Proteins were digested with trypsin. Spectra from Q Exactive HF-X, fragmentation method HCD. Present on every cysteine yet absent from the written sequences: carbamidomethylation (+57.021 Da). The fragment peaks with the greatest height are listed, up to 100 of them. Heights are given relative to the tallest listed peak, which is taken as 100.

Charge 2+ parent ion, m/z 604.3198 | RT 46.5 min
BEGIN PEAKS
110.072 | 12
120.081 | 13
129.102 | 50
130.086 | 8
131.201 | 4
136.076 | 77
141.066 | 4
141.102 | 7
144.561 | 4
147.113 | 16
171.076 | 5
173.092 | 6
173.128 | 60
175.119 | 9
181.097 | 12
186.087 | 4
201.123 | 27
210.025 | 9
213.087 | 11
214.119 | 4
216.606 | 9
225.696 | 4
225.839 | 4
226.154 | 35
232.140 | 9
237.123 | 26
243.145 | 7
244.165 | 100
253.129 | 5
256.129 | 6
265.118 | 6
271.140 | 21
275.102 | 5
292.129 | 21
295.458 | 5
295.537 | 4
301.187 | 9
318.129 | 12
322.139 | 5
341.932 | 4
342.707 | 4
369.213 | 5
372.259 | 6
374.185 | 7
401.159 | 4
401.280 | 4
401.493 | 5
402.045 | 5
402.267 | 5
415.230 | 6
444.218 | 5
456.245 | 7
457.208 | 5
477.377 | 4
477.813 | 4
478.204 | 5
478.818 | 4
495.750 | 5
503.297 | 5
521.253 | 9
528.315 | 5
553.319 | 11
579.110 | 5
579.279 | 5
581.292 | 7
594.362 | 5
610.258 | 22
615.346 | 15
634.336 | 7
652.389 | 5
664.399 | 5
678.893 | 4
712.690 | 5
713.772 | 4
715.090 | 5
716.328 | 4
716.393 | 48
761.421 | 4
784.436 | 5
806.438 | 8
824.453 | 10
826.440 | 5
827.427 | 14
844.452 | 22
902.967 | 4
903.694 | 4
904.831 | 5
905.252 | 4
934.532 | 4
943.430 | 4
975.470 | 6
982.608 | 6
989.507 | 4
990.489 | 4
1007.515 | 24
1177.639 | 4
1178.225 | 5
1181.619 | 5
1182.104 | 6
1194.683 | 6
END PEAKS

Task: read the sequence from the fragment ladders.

A precursor at m/z 604.3198 with charge 2+ means a neutral mass of 1206.625 Da.

y series, C-terminal residue first, counted from water plus a proton (19.018):
y1 147.113: +128.095 = K
y2 244.165: +97.052 = P
y3 301.187: +57.022 = G
y4 415.230: +114.043 = N
y5 528.315: +113.085 = L/I
y6 615.346: +87.031 = S
y7 716.393: +101.047 = T
y8 844.452: +128.059 = Q
y9 1007.515: +163.063 = Y
How far from the last y ion to MH+? 200.12 = possibly L/I + S, or T + V

The steps fix {200.12}YQTSLNGPK, where a mass stands for residues that they leave open. Mass does not tell L from I, so L stands for either.

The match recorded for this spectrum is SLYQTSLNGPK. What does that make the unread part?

200.12: SL, 200.116 by calculation
The peptide's calculated mass is 1206.624 Da.

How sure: 99%
Peak identities: 244.165: y_2 | 136.076: Y immonium | 173.128: a_2 | 129.102: y_1-H2O | 716.393: y_7 | 226.154: y_2-H2O | 201.123: b_2 | 1007.515: y_9 | 844.452: y_8 | 292.129: YQ internal | 147.113: y_1 | 615.346: y_6 | 827.427: y_8-NH3 | 301.187: y_3 | 130.086: y_1-NH3 | 415.230: y_4 | 495.750: y_9-NH3++ | 826.440: y_8-H2O | 528.315: y_5 | 989.507: y_9-H2O | 990.489: y_9-NH3